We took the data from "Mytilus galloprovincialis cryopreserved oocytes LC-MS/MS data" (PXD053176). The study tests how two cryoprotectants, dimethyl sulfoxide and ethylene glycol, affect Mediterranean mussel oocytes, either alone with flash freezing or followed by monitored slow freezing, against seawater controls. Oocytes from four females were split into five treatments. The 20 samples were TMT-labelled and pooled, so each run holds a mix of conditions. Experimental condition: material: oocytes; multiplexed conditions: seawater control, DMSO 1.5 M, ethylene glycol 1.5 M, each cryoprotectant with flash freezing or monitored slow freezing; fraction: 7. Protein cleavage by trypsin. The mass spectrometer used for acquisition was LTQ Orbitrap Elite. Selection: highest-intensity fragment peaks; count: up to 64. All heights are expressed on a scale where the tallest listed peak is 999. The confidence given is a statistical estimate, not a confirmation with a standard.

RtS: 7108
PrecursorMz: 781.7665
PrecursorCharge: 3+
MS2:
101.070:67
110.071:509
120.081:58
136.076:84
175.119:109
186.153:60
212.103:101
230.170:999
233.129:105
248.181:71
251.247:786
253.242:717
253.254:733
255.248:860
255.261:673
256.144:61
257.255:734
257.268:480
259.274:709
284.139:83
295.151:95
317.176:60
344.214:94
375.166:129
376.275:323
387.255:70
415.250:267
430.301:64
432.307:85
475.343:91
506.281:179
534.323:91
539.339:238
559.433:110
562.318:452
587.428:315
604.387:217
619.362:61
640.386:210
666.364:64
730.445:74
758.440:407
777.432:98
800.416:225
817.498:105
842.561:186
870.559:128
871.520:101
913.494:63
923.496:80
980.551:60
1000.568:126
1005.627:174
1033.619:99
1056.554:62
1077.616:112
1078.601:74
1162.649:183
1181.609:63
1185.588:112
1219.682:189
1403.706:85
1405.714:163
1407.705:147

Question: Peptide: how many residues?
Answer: 13 residues long.

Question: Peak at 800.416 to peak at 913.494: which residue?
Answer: Subtraction gives 113.078, which matches the residue mass of leucine or isoleucine (L/I) (113.084).

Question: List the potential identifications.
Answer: [TMT6plex]-K[TMT6plex]PWYEGPNIC[Carbamidomethyl]TYK[TMT6plex] (prob. 99%)

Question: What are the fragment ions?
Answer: 136.076 = imm Y, 230.170 = tag ion, 376.275 = y1+, 539.339 = y2+, 559.433 = a1+, 587.428 = b1+, 640.386 = y3+, 800.416 = y4+, 842.561 = a3+, 870.559 = b3+, 913.494 = y5+, 1005.627 = a4+, 1033.619 = b4+, 1181.609 = y8+, 1219.682 = b6+

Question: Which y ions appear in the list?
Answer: y1, y2, y3, y4, y5 and y8.

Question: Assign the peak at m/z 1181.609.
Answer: You are looking at y8+ at m/z 1181.609, which corresponds to the last 8 residues (GPNICTYK), charge 1+.

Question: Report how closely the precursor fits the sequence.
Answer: Since the calculated m/z is 781.7640, the error works out to +3.2 ppm.

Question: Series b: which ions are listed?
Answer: b1, b3, b4 and b6.